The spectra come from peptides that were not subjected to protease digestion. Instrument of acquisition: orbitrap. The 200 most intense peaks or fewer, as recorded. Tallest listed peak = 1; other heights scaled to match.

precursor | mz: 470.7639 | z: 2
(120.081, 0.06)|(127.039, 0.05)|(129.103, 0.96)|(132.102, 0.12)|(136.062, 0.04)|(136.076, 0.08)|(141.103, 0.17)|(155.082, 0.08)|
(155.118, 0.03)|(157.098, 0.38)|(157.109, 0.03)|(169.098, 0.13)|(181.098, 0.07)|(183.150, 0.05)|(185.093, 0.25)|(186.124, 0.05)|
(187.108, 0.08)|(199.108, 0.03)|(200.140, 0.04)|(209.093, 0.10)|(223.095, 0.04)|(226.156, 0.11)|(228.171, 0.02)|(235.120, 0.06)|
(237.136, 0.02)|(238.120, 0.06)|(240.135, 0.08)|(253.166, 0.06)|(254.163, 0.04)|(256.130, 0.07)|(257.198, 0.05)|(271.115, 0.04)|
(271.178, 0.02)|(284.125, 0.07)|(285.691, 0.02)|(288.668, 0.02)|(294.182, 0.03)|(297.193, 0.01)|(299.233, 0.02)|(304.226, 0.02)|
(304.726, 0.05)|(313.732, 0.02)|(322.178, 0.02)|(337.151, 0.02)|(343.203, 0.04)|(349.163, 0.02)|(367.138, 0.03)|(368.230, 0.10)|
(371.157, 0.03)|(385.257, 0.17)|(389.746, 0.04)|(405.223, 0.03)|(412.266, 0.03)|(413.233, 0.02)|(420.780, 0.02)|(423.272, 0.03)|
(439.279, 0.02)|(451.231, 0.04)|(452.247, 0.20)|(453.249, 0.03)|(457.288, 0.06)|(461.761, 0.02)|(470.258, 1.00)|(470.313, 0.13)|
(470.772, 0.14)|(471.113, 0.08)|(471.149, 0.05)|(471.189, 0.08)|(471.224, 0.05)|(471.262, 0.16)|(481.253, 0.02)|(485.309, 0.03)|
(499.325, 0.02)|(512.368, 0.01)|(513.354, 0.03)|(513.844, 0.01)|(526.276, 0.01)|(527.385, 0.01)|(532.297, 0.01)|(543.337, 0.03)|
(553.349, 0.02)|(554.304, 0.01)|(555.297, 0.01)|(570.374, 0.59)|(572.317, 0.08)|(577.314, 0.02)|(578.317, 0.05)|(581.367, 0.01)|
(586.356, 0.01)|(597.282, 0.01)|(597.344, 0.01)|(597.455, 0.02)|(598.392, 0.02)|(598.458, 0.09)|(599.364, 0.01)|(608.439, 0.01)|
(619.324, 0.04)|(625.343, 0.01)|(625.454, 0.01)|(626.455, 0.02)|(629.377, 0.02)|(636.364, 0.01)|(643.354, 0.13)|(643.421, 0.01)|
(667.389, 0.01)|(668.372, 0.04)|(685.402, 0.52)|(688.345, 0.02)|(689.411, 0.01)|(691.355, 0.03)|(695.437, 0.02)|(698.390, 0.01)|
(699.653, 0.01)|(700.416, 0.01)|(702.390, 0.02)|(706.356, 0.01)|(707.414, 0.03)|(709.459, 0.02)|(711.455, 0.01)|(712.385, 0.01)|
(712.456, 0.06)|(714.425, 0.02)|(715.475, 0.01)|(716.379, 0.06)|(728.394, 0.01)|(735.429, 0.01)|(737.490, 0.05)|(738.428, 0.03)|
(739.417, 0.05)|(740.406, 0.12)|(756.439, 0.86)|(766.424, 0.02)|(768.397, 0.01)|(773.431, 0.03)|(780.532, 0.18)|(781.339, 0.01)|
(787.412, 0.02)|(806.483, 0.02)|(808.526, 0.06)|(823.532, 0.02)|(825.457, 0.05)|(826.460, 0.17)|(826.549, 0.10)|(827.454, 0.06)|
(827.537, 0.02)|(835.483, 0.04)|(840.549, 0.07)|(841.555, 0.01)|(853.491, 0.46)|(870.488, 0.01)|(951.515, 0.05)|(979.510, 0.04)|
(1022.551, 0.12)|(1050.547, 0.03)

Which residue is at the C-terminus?
Leucine or isoleucine (L/I).

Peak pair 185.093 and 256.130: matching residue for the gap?
The step is 71.037; alanine (A) has residue mass 71.037 and matches it.

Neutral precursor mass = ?
Computed: 939.513 Da. Method: (m/z − 1.00728) × 2.

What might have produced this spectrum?
SPADGKPRL
Certainty: 99%

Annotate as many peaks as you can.
132.102 y1, 141.103 internal PA-CO, 157.098 a2, 169.098 internal PA, 185.093 b2, 186.124 internal GK, 226.156 internal KP, 238.120 b3-H2O, 254.163 internal PR, 256.130 b3, 271.178 y2-NH3, 284.125 internal PAD, 285.691 y5++, 343.203 y6++, 368.230 y3-NH3, 371.157 b4, 385.257 y3, 405.223 b8++, 439.279 internal GKPR, 461.761 precursor-H2O++, 513.354 y4, 553.349 y5-NH3, 570.374 y5, 667.389 y6-H2O, 668.372 y6-NH3, 685.402 y6, 738.428 y7-H2O, 739.417 y7-NH3, 756.439 y7, 835.483 y8-H2O, 853.491 y8

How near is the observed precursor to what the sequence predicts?
Calc. m/z 470.7642, error -0.6 ppm.

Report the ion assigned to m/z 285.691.
That's y5++ at m/z 285.691, in other words the last 5 residues (GKPRL), charge 2+.

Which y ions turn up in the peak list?
y1, y3, y4, y5, y6, y7 and y8.

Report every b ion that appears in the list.
b2, b3, b4 and b8.